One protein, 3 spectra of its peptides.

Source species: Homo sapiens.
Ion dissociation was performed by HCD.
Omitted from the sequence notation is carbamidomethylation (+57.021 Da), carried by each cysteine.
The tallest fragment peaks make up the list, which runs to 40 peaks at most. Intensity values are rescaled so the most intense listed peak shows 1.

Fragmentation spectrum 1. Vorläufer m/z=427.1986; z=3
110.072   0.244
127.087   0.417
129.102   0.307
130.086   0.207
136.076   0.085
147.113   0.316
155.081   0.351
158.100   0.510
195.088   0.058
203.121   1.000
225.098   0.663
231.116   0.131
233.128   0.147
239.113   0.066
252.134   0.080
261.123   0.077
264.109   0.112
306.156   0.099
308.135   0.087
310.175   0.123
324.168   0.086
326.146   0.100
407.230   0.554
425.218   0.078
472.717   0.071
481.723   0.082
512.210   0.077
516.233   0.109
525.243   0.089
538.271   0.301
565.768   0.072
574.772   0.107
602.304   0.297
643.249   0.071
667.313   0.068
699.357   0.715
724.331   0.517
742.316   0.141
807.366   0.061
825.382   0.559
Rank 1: MVSHTGEMPYK (prob. 99%)
Identified fragments:
147.113  y1
310.175  y2
407.230  y3
538.271  y4
667.313  y5
724.331  y6
825.382  y7
481.723  y8++
525.243  y9++
574.772  y10++
231.116  b2
742.316  b7
129.102  y1-H2O
130.086  y1-NH3
261.123  y4-NH3++
807.366  y7-H2O
472.717  y8-H2O++
516.233  y9-H2O++
565.768  y10-H2O++
203.121  a2
225.098  int. SH
239.113  int. HT
306.156  int. VSH-H2O
308.135  int. SHT-H2O
324.168  int. VSH
326.146  int. SHT
110.072  imm. H
136.076  imm. Y

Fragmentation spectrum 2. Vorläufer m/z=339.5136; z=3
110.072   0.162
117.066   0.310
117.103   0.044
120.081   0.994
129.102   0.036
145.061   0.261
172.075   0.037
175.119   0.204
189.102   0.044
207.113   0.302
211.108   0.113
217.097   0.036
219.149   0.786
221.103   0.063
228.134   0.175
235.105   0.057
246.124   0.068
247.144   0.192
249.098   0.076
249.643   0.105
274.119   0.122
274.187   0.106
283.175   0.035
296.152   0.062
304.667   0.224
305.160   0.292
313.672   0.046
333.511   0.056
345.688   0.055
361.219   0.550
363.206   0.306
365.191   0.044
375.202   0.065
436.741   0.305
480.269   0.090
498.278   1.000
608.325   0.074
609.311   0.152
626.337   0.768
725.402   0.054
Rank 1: GSFVQHSVR (prob. 99%)
Identified fragments:
175.119  y1
274.187  y2
361.219  y3
498.278  y4
249.643  y4++
626.337  y5
313.672  y5++
725.402  y6
363.206  y6++
436.741  y7++
145.061  b2
480.269  y4-H2O
608.325  y5-H2O
609.311  y5-NH3
304.667  y5-H2O++
305.160  y5-NH3++
274.119  b3-H2O
117.066  a2
333.511  precursor-H2O+++
207.113  int. SF-CO
217.097  int. SF-H2O
219.149  int. FV-CO
228.134  int. VQ
235.105  int. SF
247.144  int. FV
365.191  int. VQH
375.202  int. FVQ
110.072  imm. H
120.081  imm. F

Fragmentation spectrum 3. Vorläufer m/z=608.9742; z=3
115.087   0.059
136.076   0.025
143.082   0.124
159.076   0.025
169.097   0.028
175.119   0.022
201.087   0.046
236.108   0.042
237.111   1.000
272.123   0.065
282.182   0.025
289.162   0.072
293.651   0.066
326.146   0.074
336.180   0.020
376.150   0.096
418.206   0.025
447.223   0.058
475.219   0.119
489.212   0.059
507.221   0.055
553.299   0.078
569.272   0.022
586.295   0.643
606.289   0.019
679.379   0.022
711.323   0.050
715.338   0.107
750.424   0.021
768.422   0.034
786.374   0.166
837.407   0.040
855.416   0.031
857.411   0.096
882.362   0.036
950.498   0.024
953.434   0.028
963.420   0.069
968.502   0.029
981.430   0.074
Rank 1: AAEPALSAGSLAAEPAENR (prob. 99%)
Identified fragments:
175.119  y1
289.162  y2
418.206  y3
586.295  y5
293.651  y5++
715.338  y6
786.374  y7
857.411  y8
143.082  b2
272.123  b3
553.299  b6
855.416  b10
968.502  b11
569.272  y5-NH3
837.407  b10-H2O
950.498  b11-H2O
115.087  a2
159.076  int. SA
169.097  int. PA
201.087  int. AE
282.182  int. PAL

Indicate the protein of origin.
Zinc finger and BTB domain-containing protein 48 (ZBTB48, P10074).

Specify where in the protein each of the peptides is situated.
GSFVQHSVR (3-11), AAEPALSAGSLAAEPAENR (266-284), MVSHTGEMPYK (369-379).

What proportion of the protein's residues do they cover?
Residues covered: 39; residues in the protein: 688; coverage: 6%.